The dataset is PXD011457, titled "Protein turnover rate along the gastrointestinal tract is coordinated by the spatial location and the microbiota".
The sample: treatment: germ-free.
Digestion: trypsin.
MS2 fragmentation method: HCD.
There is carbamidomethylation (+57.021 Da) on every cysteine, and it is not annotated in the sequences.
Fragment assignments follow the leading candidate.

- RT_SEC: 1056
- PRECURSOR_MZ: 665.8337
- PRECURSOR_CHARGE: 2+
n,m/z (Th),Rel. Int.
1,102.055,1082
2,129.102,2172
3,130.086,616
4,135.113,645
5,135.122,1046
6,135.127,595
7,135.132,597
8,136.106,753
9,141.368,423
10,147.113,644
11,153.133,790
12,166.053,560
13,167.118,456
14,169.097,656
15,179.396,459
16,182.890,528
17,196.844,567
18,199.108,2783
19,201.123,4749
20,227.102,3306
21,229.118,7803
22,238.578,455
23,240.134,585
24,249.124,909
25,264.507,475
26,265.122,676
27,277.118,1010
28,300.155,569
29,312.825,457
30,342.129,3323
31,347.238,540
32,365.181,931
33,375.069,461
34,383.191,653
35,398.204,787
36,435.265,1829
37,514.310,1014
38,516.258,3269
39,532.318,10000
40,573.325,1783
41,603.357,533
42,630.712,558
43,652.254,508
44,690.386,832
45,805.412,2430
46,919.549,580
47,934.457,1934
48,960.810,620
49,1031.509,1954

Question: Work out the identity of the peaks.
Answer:
102.055  imm(E)
135.122  y1-H2O
136.106  y1-NH3
153.133  y1
169.097  internal AP
199.108  internal PE-CO
201.123  a2
227.102  internal PE
229.118  b2
300.155  b3
342.129  internal PED
435.265  y4
516.258  y10^2
532.318  y5
603.357  y6
690.386  y7
805.412  y8
934.457  y9
1031.509  y10

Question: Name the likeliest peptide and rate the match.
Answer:
1. VEAPEDSAPPGQK(+6.02) (very strong, 99%)